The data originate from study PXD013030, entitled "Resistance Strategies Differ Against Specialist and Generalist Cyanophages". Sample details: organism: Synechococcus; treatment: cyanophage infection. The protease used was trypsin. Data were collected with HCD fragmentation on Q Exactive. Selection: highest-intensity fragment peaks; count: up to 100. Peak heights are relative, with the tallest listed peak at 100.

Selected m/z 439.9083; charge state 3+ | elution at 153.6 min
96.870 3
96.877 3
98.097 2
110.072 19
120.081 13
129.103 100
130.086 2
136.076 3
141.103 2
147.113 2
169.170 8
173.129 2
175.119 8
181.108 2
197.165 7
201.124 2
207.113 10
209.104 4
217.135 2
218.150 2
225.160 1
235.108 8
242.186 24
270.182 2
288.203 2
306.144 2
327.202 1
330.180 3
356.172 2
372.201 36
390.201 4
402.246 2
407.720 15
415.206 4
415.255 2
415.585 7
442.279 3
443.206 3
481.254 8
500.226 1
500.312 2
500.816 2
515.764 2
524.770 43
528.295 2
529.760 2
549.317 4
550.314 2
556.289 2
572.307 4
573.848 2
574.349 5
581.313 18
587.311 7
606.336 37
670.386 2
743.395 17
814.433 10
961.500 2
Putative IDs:
1. [Carbamidomethyl]-VLSFAHGFNIR	0.85
Modified residues: carbamidomethylation on the N-terminus
Molecular formula: C61H92N18O15
Calculated mass: 1316.6990 Da
Precursor error: +3.1 ppm
Intensity explained: 82%
Cleavages seen: 10 of 10
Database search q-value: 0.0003
Measured neutral mass: 1316.703 Da
Order not fixed by the main ion series: none
Peak labels:
m/z 110.072: Imm-H
m/z 120.081: Imm-F
m/z 129.103: a1
m/z 173.129: internal LS-CO
m/z 175.119: y1
m/z 181.108: internal AH-CO
m/z 201.124: internal LS
m/z 207.113: internal SF-CO
m/z 209.104: internal AH
m/z 235.108: internal SF
m/z 242.186: a2
m/z 270.182: b2
m/z 288.203: y2
m/z 306.144: internal SFA
m/z 356.172: internal FAH
m/z 372.201: y6++
m/z 402.246: y3
m/z 407.720: y7++
m/z 443.206: internal SFAH
m/z 481.254: y8++
m/z 515.764: b9++
m/z 524.770: y9++
m/z 549.317: y4
m/z 572.307: b10++
m/z 581.313: y10++
m/z 606.336: y5
m/z 743.395: y6
m/z 814.433: y7
m/z 961.500: y8